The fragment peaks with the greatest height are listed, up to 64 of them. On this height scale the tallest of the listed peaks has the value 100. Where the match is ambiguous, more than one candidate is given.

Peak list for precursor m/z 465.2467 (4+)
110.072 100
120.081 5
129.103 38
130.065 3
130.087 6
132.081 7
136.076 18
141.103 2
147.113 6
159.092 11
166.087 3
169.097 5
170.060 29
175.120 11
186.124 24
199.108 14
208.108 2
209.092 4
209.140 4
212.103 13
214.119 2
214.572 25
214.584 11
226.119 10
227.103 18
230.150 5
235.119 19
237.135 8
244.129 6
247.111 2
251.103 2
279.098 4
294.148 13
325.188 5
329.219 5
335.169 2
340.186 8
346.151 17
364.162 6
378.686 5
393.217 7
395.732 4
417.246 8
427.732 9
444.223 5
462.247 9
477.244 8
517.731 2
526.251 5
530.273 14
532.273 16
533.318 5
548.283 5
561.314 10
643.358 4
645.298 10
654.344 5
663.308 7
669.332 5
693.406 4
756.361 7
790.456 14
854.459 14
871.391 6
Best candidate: HPELADKNVPNLHVM(ox)K
P(correct): 99%
Also possible: none
Share of listed intensity explained: 55%
Measured neutral mass: 1856.958 Da
Order taken from the database: H1-P2, K7-V9, P10-N11
Fragment matches:
110.072  imm. H
129.103  y1-H2O
130.087  y1-NH3
147.113  y1
230.150  y2-CH4SO
235.119  b2
294.148  y2
325.188  int(PNL)
329.219  y3-CH4SO
340.186  int(PEL)
346.151  b3-H2O
364.162  b3
393.217  y3
395.732  y7-CH4SO 2+
427.732  y7 2+
444.223  b8-H2O 2+
462.247  int(PNLH)
477.244  b4
526.251  int(PELAD)
530.273  y4
548.283  b5
561.314  int(PNLHV)
643.358  y5
645.298  b6-H2O
654.344  int(PELADK)
663.308  b6
693.406  y6-CH4SO
790.456  y7-CH4SO
854.459  y7
Apparently also in the isolation window: WGDYDSHDIER (3+), giving y1 175.120, y3 417.246, y4 532.273, y5 669.332, y6 756.361, y7 871.391

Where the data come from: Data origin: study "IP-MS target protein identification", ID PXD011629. Antibody cross-linked to CNBr-activated Sepharose 4B, pull-down from membrane or nuclear extracts; target band excised from Coomassie-stained SDS-PAGE, in-gel digested; LC-MS/MS on Q Exactive or LTQ Orbitrap Velos. Experimental condition: material: SDS-PAGE gel band of immunoprecipitate; treatment: immunoprecipitation with monoclonal antibody; extract: antibody pull-down, in-gel digest. Peptides were produced with trypsin as the protease. The technique used to fragment the peptides was HCD.